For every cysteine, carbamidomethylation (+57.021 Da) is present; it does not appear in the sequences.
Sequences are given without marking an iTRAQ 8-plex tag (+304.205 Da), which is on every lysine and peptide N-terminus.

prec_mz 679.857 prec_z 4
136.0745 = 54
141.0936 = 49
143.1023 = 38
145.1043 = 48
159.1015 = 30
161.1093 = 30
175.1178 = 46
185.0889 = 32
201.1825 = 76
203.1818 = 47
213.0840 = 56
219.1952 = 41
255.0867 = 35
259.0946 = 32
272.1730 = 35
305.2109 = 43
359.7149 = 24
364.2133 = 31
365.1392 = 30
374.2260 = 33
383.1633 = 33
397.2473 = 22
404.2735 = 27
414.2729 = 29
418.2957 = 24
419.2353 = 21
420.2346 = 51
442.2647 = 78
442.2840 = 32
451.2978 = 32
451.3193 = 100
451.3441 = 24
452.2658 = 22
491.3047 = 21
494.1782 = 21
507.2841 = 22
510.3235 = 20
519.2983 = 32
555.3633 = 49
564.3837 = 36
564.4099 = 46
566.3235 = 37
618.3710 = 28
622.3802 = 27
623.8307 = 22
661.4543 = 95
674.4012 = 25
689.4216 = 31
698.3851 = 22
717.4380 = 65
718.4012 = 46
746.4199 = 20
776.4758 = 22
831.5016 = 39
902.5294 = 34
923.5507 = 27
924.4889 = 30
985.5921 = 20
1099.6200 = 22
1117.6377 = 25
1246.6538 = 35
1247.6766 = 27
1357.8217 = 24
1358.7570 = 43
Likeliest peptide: HLYIATNEPDTSFFDPLK, probability 0.99
Modified residues: only the fixed ones; Calculated mass: 2715.4369 Da; Bond coverage: 12 of 17
Annotation: Y immonium (136.0745); whole tag (305.2109); b3++ (359.7149); a1 (414.2729); b1 (442.2647); y1 (451.3193); b2 (555.3633); y2 (564.4099); b8++ (623.8307); y3 (661.4543); y4 (776.4758); b4 (831.5016); b5 (902.5294); y5 (923.5507); b6-H2O (985.5921); b7-H2O (1099.6200); b7 (1117.6377); b8 (1246.6538)

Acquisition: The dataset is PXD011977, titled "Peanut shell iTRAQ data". Origin (species): Arachis hypogaea. Sample conditions: run type: fraction series; material: shell; extract: high-pH reversed-phase peptide fraction; itraq channels: mixed treatment conditions. Digest: trypsin. MS/MS acquired on TripleTOF 5600.